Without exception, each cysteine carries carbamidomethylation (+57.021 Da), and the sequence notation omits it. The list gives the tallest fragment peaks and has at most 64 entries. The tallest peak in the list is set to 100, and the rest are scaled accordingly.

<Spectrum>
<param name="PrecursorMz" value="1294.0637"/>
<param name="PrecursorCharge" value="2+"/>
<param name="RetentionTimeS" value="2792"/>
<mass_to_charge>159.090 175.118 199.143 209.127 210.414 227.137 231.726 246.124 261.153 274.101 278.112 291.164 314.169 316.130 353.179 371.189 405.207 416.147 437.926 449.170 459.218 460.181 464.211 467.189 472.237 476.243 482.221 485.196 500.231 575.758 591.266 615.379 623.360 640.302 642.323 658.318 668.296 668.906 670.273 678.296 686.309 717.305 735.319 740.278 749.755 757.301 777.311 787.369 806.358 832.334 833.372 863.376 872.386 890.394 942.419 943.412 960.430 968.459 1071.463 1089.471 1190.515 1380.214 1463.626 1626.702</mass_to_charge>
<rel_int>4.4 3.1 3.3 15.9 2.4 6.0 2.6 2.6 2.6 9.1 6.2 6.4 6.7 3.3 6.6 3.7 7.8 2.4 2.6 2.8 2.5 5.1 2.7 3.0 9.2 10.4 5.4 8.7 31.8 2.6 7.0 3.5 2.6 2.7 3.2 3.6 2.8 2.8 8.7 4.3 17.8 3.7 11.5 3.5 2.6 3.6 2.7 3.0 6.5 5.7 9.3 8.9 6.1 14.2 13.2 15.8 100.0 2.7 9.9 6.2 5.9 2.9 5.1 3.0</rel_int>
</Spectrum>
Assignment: [Acetyl]-LASGEWFGAYCLTEPGAGSDANSGK, 90%
PTMs: acetylation on the N-terminus; Mass error: -7.9 ppm; Intensity explained: 82%; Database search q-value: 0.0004; Protein match: Acyl-CoA dehydrogenase domain protein (Fjoh_4756, A5FAM0); Protein positions: 141-165; Protein's organism: Flavobacterium johnsoniae; Precursor neutral mass: 2586.113 Da; Order not shown by the fragments: L1-A2, C11-L12, S23-K25
Peak annotations:
291.16,y3
405.21,y4
476.24,y5
591.27,y6
678.30,y7
735.32,y8
806.36,y9
863.38,y10
960.43,y11
1089.47,y12
1190.52,y13
1463.63,y15
1626.70,y16
227.14,b2
314.17,b3
371.19,b4
500.23,b5
686.31,b6
833.37,b7
890.39,b8
459.22,y5-17
717.31,y8-18
942.42,y11-18
943.41,y11-17
1071.46,y12-18
209.13,b2-18
353.18,b4-18
482.22,b5-18
668.30,b6-18
872.39,b8-18
199.14,a2
472.24,a5
658.32,a6
274.10,int SGE
460.18,int SGEW
485.20,int PGAGSD
159.09,imm W

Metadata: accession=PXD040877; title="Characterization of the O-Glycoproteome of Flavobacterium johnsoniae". Source organism: Flavobacterium johnsoniae UW101. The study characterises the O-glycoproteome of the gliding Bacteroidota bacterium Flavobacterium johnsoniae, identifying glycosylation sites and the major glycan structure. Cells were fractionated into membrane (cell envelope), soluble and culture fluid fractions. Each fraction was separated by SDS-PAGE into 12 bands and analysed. Sample details: strain: UW101; material: soluble fraction; extract: SDS-PAGE gel bands, trypsin digest. Enzyme used for proteolysis: trypsin. The mass spectrometer was Orbitrap Fusion Lumos.